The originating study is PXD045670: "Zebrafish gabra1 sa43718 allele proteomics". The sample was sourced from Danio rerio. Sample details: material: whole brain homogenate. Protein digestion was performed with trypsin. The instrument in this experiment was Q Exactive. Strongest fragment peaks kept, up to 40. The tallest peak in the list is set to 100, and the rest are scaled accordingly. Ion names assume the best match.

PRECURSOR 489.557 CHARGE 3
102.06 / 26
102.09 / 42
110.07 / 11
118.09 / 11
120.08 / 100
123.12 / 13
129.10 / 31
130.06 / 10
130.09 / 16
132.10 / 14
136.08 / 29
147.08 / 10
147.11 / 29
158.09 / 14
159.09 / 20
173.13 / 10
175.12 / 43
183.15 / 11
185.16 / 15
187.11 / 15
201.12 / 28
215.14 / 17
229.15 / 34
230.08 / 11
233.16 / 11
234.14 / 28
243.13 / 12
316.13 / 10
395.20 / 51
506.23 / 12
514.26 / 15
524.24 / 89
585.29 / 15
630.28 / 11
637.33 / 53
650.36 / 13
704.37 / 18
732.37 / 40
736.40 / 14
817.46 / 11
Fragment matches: {"y1 +R": 175.12, "y3 +GY": 395.20, "y4 +E": 524.24, "y5 +I": 637.33, "y6 +V": 736.40, "b2 +DN": 230.08, "y1-NH3": 158.09, "y4-H2O": 506.23, "imm E": 102.06, "imm Y": 136.08, "imm W": 159.09}
Hits: {"DNGEWEVIEGYR": "99%"}
Formula: C64H91N17O23 | Calculated mass: 1465.6474 Da | Explained intensity: 37% | Backbone bonds with an ion: 6 of 11 | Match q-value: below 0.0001 | Order not shown by the fragments: D1-N2, G3-E6, G10-Y11